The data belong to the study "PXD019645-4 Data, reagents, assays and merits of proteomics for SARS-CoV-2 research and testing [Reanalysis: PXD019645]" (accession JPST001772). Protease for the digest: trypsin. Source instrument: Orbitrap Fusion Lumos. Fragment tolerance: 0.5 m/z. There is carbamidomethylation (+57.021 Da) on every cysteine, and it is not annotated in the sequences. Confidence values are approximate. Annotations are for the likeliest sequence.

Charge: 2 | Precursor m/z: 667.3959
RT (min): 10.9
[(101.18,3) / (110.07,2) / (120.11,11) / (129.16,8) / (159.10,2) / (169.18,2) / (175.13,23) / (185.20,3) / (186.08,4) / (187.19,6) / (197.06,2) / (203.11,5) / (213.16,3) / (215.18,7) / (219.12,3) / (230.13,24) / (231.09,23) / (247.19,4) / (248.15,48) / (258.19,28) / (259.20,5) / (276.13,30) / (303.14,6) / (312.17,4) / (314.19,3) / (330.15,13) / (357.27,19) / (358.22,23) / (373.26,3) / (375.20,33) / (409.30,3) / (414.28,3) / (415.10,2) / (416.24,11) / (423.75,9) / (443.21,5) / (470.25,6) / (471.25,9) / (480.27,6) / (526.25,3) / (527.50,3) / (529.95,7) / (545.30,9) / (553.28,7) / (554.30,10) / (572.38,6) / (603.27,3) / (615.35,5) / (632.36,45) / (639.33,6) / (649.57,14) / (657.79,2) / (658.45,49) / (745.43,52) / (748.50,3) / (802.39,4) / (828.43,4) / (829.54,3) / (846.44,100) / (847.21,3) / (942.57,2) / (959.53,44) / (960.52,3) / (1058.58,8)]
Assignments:
101.18	a1
120.11	imm(F)
175.13	y1
248.15	a2
258.19	b2-H2O
276.13	b2
303.14	y2
357.27	b3-H2O
358.22	b3-NH3
373.26	y6²⁺
375.20	b3
416.24	y3
423.75	y7²⁺
470.25	b4-H2O
471.25	b4-NH3
480.27	y8²⁺
529.95	y9²⁺
545.30	y4
615.35	y5-NH3
632.36	y5
658.45	precursor-H2O²⁺
745.43	y6
828.43	y7-H2O
846.44	y7
942.57	y8-NH3
959.53	y8
960.52	y8 M+1
1058.58	y9
Rank 1: QFVLTLSELKR
Confidence in the match: secure, 99%
Modifications: none
Calculated mass: 1332.7765 Da
Mass error: +0.5 ppm
Bond coverage: 9 of 10
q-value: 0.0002
Observed mass: 1332.777 Da